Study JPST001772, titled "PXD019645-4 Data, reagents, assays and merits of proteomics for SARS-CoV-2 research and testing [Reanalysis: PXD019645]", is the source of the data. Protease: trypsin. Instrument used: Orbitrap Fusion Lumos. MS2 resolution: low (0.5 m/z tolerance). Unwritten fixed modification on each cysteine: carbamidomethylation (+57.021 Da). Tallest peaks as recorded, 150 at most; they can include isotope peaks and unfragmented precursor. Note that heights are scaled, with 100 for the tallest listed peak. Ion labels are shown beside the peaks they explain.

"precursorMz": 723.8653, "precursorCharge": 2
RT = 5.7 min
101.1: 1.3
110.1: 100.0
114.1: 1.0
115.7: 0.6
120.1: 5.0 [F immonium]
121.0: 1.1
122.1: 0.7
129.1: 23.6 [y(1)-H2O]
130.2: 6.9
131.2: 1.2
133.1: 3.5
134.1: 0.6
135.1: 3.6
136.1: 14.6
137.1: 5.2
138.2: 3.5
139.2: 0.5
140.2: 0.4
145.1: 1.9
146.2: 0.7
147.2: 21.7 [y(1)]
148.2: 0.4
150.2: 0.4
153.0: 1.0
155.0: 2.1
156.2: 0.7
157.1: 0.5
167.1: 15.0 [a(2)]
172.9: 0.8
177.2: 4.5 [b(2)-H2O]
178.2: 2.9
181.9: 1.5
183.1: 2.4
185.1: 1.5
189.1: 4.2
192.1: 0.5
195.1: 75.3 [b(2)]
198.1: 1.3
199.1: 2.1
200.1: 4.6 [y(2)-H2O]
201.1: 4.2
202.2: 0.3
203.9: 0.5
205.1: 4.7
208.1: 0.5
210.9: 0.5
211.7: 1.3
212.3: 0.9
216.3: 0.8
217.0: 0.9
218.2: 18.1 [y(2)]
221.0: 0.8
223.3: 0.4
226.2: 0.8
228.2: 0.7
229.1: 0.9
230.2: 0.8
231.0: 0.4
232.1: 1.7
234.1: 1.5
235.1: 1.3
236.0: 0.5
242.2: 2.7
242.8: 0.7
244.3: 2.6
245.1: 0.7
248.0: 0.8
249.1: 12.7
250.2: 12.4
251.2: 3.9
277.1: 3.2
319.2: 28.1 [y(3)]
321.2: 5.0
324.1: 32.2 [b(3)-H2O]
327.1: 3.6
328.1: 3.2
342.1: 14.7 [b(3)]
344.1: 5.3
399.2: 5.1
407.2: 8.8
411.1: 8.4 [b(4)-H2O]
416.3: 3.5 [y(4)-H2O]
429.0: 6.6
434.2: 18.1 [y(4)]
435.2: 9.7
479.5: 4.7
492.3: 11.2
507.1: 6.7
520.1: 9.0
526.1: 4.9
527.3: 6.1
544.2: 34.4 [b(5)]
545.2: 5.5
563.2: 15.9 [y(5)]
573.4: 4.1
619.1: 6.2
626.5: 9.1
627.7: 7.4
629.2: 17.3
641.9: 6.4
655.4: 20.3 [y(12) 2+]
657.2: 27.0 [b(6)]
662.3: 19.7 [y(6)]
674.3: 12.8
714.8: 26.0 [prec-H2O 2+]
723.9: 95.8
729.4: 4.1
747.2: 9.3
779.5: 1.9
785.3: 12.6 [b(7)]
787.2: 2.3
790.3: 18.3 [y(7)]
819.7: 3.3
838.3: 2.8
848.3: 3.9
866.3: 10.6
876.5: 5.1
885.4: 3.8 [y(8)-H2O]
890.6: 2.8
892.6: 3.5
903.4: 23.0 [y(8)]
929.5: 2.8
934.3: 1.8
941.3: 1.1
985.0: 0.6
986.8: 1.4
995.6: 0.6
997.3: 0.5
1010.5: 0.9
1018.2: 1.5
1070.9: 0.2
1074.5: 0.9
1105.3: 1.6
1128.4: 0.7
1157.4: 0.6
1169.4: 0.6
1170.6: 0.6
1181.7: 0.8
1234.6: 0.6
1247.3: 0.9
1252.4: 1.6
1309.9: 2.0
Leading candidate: HGFSDIKVEDTAK (high)
PTMs: none
Precursor mass error: +0.7 ppm
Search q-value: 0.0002
Observed mass: 1445.716 Da
Order not shown by the fragments: S4-D5